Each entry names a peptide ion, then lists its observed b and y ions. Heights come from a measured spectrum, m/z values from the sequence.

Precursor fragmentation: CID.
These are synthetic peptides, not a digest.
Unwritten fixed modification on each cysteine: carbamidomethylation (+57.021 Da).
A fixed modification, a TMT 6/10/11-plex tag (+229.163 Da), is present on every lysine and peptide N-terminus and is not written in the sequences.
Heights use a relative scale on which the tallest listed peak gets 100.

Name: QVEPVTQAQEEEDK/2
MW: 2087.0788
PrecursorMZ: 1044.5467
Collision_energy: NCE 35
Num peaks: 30
358.229 2 b1
376.276 35 y1
457.297 3 b2
491.303 7 y2
539.267 2 y7++
586.340 60 b3
620.345 6 y3
683.393 4 b4
749.388 14 y4
751.880 3 y11++
782.461 15 b5
816.402 6 y12++
865.936 8 y13++
878.430 16 y5
883.509 12 b6
1006.489 9 y6
1011.567 39 b7
1077.526 18 y7
1082.604 8 b8
1205.585 10 y8
1210.663 7 b9
1306.632 23 y9
1339.706 6 b10
1405.701 3 y10
1468.748 7 b11
1502.754 100 y11
1597.791 6 b12
1631.796 1 y12
1712.818 36 b13
1730.865 4 y13

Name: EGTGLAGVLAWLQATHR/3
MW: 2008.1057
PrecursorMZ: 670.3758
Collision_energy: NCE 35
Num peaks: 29
312.178 9 y2
359.213 2 b1
363.206 4 y6++
413.226 20 y3
456.246 20 y7++
484.263 38 y4
491.764 23 y8++
517.282 2 b3
548.307 26 y9++
574.303 10 b4
597.841 2 y10++
612.321 86 y5
626.352 6 y11++
687.387 22 b5
725.405 77 y6
758.425 21 b6
797.447 1 y15++
815.446 100 b7
825.957 1 y16++
911.485 88 y7
914.514 88 b8
918.004 7 b16++
982.522 63 y8
1027.599 23 b9
1095.606 24 y9
1098.636 58 b10
1251.696 2 y11
1284.715 6 b11
1397.799 3 b12

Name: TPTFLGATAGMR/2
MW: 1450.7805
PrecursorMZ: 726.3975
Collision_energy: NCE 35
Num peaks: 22
303.655 14 y6++
331.218 34 b1
332.166 3 y7++
363.181 1 y3
434.218 2 y4
529.318 3 b3
535.266 3 y5
561.292 2 y11++
606.303 2 y6
663.324 17 y7
676.387 9 b4
776.408 11 y8
789.471 10 b5
846.492 5 b6
917.529 7 b7
923.477 8 y9
1018.577 5 b8
1024.524 5 y10
1089.614 4 b9
1121.577 100 y11
1146.636 5 b10
1277.676 5 b11

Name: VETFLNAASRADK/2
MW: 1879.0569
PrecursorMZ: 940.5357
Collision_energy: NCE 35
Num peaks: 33
329.239 4 b1
376.276 41 y1
458.281 13 b2
474.277 2 y7++
491.303 2 y2
531.299 3 y8++
559.329 9 b3
562.340 4 y3
587.841 2 y9++
659.869 7 b10++
661.375 3 y10++
695.388 2 b11++
706.397 15 b4
711.899 18 y11++
718.441 3 y4
752.901 100 b12++
776.420 5 y12++
805.473 4 y5
819.481 16 b5
876.510 19 y6
933.524 3 b6
947.547 4 y7
1004.561 7 b7
1061.590 12 y8
1075.599 6 b8
1162.631 3 b9
1174.674 10 y9
1318.732 4 b10
1321.743 6 y10
1389.769 3 b11
1422.790 8 y11
1504.796 58 b12
1551.833 10 y12

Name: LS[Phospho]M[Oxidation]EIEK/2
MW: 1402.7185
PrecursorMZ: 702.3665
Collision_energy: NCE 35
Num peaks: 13
343.254 54 b1
376.276 92 y1
505.318 72 y2
510.253 32 b2
531.243 1 y6++
618.402 84 y3
657.288 17 b3
747.445 45 y4
786.331 36 b4
894.480 100 y5
899.415 78 b5
1028.457 47 b6
1061.479 14 y6

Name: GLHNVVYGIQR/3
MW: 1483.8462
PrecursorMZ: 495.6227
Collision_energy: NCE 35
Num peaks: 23
269.171 13 b3++
303.178 2 y2
318.677 2 y5++
326.192 100 b4++
375.727 95 b5++
400.276 6 b2
416.262 10 y3
417.745 4 y7++
425.261 60 b6++
473.283 23 y4
474.767 8 y8++
506.793 5 b7++
535.303 5 b8++
537.335 17 b3
543.296 1 y9++
636.346 66 y5
651.378 2 b4
655.875 2 b10++
735.415 53 y6
750.446 1 b5
834.483 8 y7
849.514 1 b6
948.526 2 y8

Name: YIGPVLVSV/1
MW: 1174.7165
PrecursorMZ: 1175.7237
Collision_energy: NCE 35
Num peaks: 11
393.234 11 b1
506.318 21 b2
563.339 14 b3
613.392 1 y6
660.392 2 b4
670.413 2 y7
759.460 35 b5
783.497 5 y8
872.544 74 b6
971.613 100 b7
1058.645 31 b8

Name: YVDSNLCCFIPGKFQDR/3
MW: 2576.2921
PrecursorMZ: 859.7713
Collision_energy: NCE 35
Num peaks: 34
393.234 9 b1
418.204 2 y3
461.769 4 y5++
490.280 2 y6++
492.302 8 b2
538.806 23 y7++
565.273 5 y4
595.348 6 y8++
607.329 46 b3
668.882 4 y9++
694.361 5 b4
748.898 8 y10++
808.404 39 b5
885.455 5 y12++
921.488 26 b6
922.531 11 y5
942.477 4 y13++
979.552 6 y6
985.993 72 y14++
1007.021 7 b13++
1043.506 15 y15++
1076.605 100 y7
1080.555 3 b14++
1081.519 12 b7
1093.040 9 y16++
1144.584 3 b15++
1189.689 7 y8
1202.098 63 b16++
1241.549 8 b8
1336.757 5 y9
1388.618 10 b9
1496.788 4 y10
1501.702 13 b10
1656.819 2 y11

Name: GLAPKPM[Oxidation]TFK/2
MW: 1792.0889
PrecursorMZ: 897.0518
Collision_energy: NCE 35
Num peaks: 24
287.192 15 b1
376.276 17 y1
400.276 47 b2
471.313 100 b3
523.344 18 y2
568.366 2 b4
585.359 3 b7++
613.373 3 y6++
624.392 12 y3
635.883 4 b8++
661.899 87 y7++
697.418 33 y8++
709.418 16 b9++
753.960 6 y9++
771.427 3 y4
868.480 59 y5
925.624 85 b5
1169.712 2 b7
1225.738 5 y6
1270.759 3 b8
1322.791 81 y7
1393.828 25 y8
1417.828 24 b9
1506.912 2 y9